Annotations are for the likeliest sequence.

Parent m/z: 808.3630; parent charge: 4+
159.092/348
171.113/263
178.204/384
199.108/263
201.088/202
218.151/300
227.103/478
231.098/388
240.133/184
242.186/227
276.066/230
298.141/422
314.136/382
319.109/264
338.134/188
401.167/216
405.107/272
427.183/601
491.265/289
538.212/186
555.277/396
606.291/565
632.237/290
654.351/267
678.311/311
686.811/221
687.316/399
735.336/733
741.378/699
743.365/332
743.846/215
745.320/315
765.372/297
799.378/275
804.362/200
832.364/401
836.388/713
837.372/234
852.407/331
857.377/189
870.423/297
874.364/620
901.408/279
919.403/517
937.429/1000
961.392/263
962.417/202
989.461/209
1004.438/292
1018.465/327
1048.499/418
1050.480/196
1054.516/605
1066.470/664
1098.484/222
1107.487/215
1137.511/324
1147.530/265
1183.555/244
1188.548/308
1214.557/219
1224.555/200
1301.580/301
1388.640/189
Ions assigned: {"218.15": "y2 +AK", "491.27": "y4 +C(+57.02)I", "606.29": "y5 +D", "735.34": "y6 +E", "836.39": "y7 +T", "937.43": "y8 +T", "1066.47": "y9 +E", "1137.51": "y10 +A", "1224.56": "y11 +S", "242.19": "b2 +LK", "832.36": "b6", "919.40": "b7 +S", "1018.47": "b8 +V", "962.42": "y17-NH3++", "1098.48": "y20-NH3++", "405.11": "int. C(+57.02)DE", "159.09": "imm. W"}
Candidate: LKC(+57.02)DEWSVNSAGKIEC(+57.02)ESAETTEDC(+57.02)IAK
How sure: 90%
Calculated monoisotopic mass: 3229.4213 Da
Mass error: +0.5 ppm
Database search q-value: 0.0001

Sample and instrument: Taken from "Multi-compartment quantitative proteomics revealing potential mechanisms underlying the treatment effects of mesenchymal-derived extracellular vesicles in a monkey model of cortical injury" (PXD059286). Origin (species): Macaca mulatta. Recorded for this sample: material: depleted plasma; health: cortical injury of primary motor cortex; time: 14 days after injury (before second infusion). Protease for the digest: trypsin. Instrument: Orbitrap Fusion Lumos, HCD.